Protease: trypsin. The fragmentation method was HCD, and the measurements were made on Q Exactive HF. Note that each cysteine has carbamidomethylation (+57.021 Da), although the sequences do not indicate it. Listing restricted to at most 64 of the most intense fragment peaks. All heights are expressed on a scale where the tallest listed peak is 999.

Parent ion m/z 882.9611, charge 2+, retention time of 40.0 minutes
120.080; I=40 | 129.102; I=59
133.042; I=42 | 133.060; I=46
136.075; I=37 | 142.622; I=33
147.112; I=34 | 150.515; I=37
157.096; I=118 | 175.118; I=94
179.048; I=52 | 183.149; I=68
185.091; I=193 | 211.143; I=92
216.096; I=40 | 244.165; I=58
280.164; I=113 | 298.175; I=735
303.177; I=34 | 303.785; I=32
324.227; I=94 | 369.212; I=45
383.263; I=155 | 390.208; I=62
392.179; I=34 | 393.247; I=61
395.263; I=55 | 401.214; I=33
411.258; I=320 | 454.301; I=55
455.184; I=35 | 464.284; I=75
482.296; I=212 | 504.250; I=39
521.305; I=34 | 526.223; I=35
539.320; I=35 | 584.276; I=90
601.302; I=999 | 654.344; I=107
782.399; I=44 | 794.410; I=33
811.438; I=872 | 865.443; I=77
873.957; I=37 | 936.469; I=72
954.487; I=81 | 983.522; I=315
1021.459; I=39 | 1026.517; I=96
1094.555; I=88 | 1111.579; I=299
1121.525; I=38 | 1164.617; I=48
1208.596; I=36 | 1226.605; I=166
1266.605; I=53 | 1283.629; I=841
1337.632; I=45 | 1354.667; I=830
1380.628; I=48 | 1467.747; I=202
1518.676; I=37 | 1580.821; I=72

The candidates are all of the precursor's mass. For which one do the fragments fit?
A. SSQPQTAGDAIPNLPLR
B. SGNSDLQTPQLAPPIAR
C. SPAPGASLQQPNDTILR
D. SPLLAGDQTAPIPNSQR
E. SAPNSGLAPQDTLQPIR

(D)

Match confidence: 99%
Assigned peaks: 157.096: a2, 175.118: y1, 183.149: int PL-CO, 185.091: b2, 211.143: int PL, 216.096: int SQ, 280.164: b3-H2O, 298.175: b3, 303.177: y2, 324.227: int PLL, 383.263: a4, 390.208: y3, 393.247: b4-H2O, 395.263: int PLLA, 411.258: b4, 454.301: a5, 464.284: b5-H2O, 482.296: b5, 504.250: y4, 521.305: b6-H2O, 539.320: b6, 584.276: y5-NH3, 601.302: y5, 654.344: b7, 782.399: b8, 794.410: y7-NH3, 811.438: y7, 865.443: b9-H2O, 873.957: precursor-H2O^2+, 936.469: b10-H2O, 954.487: b10, 983.522: y9, 1094.555: y10-NH3, 1111.579: y10, 1164.617: b12, 1208.596: y11-H2O, 1226.605: y11, 1266.605: y12-NH3, 1283.629: y12, 1337.632: y13-NH3, 1354.667: y13, 1467.747: y14, 1580.821: y15